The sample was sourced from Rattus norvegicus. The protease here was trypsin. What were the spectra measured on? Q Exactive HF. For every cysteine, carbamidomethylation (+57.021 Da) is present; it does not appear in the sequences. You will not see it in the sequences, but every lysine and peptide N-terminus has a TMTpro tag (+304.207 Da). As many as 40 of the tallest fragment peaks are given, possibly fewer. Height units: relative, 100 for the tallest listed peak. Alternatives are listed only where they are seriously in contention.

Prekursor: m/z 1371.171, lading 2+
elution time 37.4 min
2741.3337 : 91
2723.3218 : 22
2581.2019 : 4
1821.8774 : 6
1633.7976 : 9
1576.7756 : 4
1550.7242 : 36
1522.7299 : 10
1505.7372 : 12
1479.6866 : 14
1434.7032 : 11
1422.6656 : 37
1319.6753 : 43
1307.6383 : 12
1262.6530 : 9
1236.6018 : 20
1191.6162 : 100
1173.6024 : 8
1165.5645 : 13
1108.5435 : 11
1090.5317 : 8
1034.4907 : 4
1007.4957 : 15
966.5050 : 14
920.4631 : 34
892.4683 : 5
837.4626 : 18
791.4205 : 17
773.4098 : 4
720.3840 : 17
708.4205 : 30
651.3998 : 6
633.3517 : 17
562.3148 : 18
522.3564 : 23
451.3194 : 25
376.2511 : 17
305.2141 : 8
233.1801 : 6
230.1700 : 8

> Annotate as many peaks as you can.
tag ion = 305.2141; b1+ = 376.2511; y1+ = 451.3194; y2+ = 522.3564; b3+ = 562.3148; b4+ = 633.3517; y3+ = 651.3998; y4+ = 708.4205; b5+ = 720.3840; b6-H2O+ = 773.4098; b6+ = 791.4205; y5+ = 837.4626; a7+ = 892.4683; b7+ = 920.4631; y6+ = 966.5050; b8+ = 1007.4957; b9+ = 1108.5435; b10+ = 1165.5645; y8-H2O+ = 1173.6024; y8+ = 1191.6162; b11+ = 1236.6018; y9+ = 1262.6530; b12+ = 1307.6383; y10+ = 1319.6753; b13+ = 1422.6656; y11+ = 1434.7032; b14+ = 1479.6866; y12+ = 1505.7372; a15+ = 1522.7299; b15+ = 1550.7242; y13+ = 1576.7756; y14+ = 1633.7976; y16+ = 1821.8774; prec+ = 2741.3337

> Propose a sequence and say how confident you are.
AGEASAESTGAADGAPQEEGEAK (99%)

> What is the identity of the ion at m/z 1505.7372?
The ion observed at m/z 1505.7372 is y12+. It represents the last 12 residues (ADGAPQEEGEAK), charge 1+.

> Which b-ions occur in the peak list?
b1, b3, b4, b5, b6, b7, b8, b9, b10, b11, b12, b13, b14 and b15.

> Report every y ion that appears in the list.
y1, y2, y3, y4, y5, y6, y8, y9, y10, y11, y12, y13, y14 and y16.

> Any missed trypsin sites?
No site was missed.